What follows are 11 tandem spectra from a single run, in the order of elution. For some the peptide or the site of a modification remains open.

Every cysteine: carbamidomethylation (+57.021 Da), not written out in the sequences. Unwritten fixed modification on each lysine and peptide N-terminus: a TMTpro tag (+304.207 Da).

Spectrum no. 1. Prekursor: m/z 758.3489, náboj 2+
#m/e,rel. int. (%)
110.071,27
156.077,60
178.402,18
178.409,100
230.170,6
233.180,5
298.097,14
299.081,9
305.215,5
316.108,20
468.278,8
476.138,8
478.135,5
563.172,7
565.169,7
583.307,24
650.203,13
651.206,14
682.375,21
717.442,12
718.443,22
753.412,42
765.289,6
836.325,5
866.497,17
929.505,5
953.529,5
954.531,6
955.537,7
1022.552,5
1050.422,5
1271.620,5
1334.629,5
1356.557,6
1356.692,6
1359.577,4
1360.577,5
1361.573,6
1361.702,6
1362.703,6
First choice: YDVAISSCCH
Probability: 0.99
Cleavage: one end was not made by the enzyme
Peak assignments: {"y1": 156.077, "b4": 753.412, "Imm-H": 110.071, "b2": 583.307, "b3": 682.375, "y2": 316.108, "b5": 866.497, "y2-18": 298.097, "y5": 650.203, "y3": 476.138, "b1": 468.278, "y4": 563.172, "cleaved tag": 305.215, "b7-18": 1022.552, "b6": 953.529}

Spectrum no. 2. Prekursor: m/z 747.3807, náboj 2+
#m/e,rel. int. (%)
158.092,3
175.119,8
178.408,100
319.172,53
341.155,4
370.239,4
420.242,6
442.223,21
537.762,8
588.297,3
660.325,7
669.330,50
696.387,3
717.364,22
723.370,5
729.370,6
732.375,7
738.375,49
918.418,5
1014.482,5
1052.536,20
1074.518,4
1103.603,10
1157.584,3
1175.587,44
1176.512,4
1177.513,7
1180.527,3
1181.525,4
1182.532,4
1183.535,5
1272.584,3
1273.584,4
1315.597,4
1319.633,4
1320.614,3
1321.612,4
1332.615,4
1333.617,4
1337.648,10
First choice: no confident match

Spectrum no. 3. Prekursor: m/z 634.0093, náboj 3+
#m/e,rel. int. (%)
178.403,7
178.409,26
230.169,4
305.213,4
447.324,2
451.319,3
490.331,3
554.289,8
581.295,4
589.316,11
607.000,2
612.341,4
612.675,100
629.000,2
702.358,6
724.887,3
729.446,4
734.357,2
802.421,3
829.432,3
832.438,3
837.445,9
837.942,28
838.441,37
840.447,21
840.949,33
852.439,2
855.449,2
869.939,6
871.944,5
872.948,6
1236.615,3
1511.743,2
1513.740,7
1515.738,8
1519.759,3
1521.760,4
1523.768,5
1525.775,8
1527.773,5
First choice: no confident match

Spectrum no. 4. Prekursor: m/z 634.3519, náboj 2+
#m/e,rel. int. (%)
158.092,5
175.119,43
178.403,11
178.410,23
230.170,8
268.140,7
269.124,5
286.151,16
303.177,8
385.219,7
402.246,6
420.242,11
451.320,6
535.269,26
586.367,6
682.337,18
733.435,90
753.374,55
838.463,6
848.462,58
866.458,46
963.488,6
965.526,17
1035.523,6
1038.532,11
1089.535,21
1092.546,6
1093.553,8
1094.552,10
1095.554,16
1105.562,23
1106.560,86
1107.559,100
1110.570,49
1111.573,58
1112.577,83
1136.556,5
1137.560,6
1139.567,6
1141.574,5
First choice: DDFALVQR
Probability: 0.99
Peak assignments: {"y6": 733.435, "y7": 848.462, "b4": 753.374, "b5": 866.458, "y1": 175.119, "b2": 535.269, "b3": 682.337, "b6": 965.526, "y2-17": 286.151, "b1": 420.242, "y2": 303.177, "y3-17": 385.219, "a5": 838.463, "y5": 586.367, "y3": 402.246, "y1-17": 158.092}

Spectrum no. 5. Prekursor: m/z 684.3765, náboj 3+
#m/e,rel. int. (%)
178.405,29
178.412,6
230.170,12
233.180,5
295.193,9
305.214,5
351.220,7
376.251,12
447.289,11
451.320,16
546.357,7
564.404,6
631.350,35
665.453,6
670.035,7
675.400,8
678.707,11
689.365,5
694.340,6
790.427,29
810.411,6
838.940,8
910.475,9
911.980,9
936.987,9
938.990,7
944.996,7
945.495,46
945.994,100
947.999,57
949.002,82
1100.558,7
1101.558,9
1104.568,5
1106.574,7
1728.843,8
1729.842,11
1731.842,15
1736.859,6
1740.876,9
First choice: AAVEDSGTTVETIK plus a sodium ion in place of a proton (+21.982 Da), site not determined
Probability: 0.90
Peak assignments: {"y9^2+": 631.350, "b5": 790.427, "y1": 451.320, "b1": 376.251, "b2": 447.289, "precursor-17^3+": 678.707, "b4": 675.400, "b3": 546.357, "y3": 665.453, "y2": 564.404, "cleaved tag": 305.214}

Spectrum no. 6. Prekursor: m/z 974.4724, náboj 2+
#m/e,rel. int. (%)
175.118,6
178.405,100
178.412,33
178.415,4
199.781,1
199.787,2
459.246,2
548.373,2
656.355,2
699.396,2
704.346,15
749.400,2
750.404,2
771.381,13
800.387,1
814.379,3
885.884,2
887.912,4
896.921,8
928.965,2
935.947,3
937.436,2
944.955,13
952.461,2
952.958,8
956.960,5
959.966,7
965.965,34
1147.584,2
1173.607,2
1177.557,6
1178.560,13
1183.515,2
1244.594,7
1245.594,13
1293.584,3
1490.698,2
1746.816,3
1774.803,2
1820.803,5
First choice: SLEDALSSDTSGHFR and a sodium ion in place of a proton (+21.982 Da), position not fixed by the fragments
Probability: 0.40
Lower-ranked matches: another sequence or form - 0.60
Peak assignments: {"precursor-17^2+": 965.965, "y6": 704.346, "b4": 771.381, "b9": 1244.594, "y11": 1177.557, "y1": 175.118, "b3": 656.355, "y3": 459.246}

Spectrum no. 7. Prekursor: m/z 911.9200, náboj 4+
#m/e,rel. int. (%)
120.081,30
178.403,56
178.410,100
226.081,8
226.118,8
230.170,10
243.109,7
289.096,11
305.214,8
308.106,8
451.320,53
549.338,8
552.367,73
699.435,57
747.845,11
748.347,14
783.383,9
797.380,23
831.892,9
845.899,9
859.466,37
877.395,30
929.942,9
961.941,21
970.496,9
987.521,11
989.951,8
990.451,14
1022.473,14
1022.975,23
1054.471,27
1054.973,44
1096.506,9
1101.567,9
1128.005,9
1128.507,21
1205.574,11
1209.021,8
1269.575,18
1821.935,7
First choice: MLM[Oxidation]FECHPQVCPAGEFCQNQCFTK at M+1
Probability: 0.90
Peak assignments: {"y2": 552.367, "y3": 699.435, "y1": 451.320, "b15^2+ M+1": 1054.973, "y4": 859.466, "b11^2+": 877.395, "Imm-F": 120.081, "b15^2+": 1054.471, "b10^2+": 797.380, "b16^2+ M+1": 1128.507, "b7": 1269.575, "b14^2+ M+1": 990.451, "b9^2+ M+1": 748.347, "y5": 987.521, "b7-64": 1205.574, "b9^2+": 747.845, "int. CQ": 289.096, "y5-17": 970.496, "y6": 1101.567, "b16^2+": 1128.005, "b14^2+": 989.951, "b2": 549.338, "cleaved tag": 305.214, "int. PQ": 226.118, "int. FC": 308.106, "int. QN": 243.109}

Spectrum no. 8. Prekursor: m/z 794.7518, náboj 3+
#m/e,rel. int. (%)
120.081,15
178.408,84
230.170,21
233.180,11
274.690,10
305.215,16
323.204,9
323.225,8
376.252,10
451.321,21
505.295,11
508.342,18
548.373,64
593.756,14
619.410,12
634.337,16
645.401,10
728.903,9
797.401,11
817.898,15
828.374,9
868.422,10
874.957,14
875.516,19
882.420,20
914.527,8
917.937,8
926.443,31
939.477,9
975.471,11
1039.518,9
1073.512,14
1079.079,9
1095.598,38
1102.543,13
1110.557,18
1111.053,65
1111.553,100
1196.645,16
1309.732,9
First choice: AEEYEFLTPVEEAPK plus a sodium ion in place of a proton (+21.982 Da), site not determined
Probability: 0.90
Peak assignments: {"y2": 548.373, "y7": 1095.598, "b5": 926.443, "y1": 451.321, "cleaved tag": 305.215, "b3": 634.337, "y8": 1196.645, "Imm-F": 120.081, "b6": 1073.512, "y12^2+": 874.957, "y3": 619.410, "b4": 797.401, "b2": 505.295, "b1": 376.252, "y2^2+": 274.690, "y13^2+": 939.477, "y9": 1309.732, "y10^2+": 728.903}

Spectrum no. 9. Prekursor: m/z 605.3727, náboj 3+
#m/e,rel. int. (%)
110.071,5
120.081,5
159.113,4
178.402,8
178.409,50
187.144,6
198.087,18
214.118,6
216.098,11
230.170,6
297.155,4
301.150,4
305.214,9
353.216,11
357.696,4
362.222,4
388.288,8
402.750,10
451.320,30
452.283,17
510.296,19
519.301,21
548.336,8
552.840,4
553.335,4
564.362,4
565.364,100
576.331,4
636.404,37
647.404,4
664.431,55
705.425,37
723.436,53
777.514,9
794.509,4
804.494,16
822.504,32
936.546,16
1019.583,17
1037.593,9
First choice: FIASVNTLVNK
Probability: 0.99
Cleavage: one end was not made by the enzyme
Peak assignments: {"b2": 565.364, "y3": 664.431, "b4": 723.436, "b4-18": 705.425, "b3": 636.404, "b5": 822.504, "y1": 451.320, "int. NT-18": 198.087, "b1": 452.283, "b7-18": 1019.583, "b5-18": 804.494, "b6": 936.546, "int. NT": 216.098, "b7": 1037.593, "y4": 777.514, "cleaved tag": 305.214, "y2-17": 548.336, "int. VN": 214.118, "Imm-F": 120.081, "y3-17": 647.404, "int. SVN": 301.150, "a5": 794.509}

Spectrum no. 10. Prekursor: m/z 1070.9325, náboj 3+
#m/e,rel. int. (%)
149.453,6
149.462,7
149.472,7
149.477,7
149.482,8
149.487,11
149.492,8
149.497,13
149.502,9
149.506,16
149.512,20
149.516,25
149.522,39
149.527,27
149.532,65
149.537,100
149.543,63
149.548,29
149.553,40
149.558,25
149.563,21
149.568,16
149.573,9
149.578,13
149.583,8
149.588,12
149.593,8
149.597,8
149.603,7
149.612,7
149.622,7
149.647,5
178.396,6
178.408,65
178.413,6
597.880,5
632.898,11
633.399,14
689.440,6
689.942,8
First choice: KGGGTALAIVTSGELDSSVTEVLGSPR at M+1
Probability: 0.35
Lower-ranked matches: another sequence or form - 0.65
Peak assignments: {"b8^2+ M+1": 633.399, "b8^2+": 632.898, "b9^2+ M+1": 689.942, "b9^2+": 689.440}

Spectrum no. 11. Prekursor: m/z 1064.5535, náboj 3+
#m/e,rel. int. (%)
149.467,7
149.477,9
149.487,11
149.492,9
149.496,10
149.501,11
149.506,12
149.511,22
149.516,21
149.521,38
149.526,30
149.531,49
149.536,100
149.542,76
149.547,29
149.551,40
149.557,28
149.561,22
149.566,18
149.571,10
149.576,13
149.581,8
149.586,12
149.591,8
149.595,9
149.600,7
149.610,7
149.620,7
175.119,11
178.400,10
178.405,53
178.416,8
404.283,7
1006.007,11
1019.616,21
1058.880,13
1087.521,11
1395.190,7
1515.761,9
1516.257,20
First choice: VANILHDDCAFLSAFGDVSKPER with a sodium ion in place of a proton (+21.982 Da) (unlocalised)
Probability: 0.40
Lower-ranked matches: another sequence or form - 0.60
Peak assignments: {"y6": 1019.616, "precursor-17^3+": 1058.880, "y1": 175.119, "b1": 404.283}

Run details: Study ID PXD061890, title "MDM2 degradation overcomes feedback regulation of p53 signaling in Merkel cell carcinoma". Sampled organism(s): Homo sapiens. Digestion of the proteins employed trypsin. MS instrument: Orbitrap Fusion Lumos | fragmentation: HCD.